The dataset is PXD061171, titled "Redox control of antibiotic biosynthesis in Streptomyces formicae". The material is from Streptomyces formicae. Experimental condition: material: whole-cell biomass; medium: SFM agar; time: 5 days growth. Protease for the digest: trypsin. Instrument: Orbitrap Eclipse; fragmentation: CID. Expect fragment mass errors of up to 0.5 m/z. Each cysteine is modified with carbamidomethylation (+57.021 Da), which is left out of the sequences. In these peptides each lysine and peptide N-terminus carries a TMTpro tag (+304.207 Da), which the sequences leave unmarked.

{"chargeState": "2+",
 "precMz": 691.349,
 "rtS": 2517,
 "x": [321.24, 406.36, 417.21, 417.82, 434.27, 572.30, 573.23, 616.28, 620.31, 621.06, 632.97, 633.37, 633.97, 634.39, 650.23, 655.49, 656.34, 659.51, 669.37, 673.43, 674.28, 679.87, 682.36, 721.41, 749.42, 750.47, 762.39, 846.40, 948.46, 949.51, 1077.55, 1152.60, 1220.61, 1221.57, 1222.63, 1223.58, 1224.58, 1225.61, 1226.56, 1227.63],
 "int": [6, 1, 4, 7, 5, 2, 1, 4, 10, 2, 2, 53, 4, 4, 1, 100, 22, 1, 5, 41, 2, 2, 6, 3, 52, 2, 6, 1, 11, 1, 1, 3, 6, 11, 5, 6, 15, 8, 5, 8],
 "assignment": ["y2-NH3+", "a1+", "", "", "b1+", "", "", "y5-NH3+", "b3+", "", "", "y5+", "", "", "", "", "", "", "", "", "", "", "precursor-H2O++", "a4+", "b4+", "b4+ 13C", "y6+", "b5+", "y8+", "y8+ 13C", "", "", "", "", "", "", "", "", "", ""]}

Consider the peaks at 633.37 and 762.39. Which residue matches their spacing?
For a gap of 129.02, the match is glutamate (E), with residue mass 129.04.

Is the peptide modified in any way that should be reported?
Modifications to report: none.

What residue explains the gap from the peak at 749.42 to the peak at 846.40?
Spacing 96.98 -> proline (P), residue mass 97.05.

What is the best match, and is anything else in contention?
EGEEPPTYR
How sure: 0.99
Other candidates: -

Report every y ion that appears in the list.
y5, y6 and y8.

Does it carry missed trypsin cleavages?
No site was missed.

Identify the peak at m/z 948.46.
You are looking at y8+ at m/z 948.46, which corresponds to the last 8 residues (GEEPPTYR), charge 1+.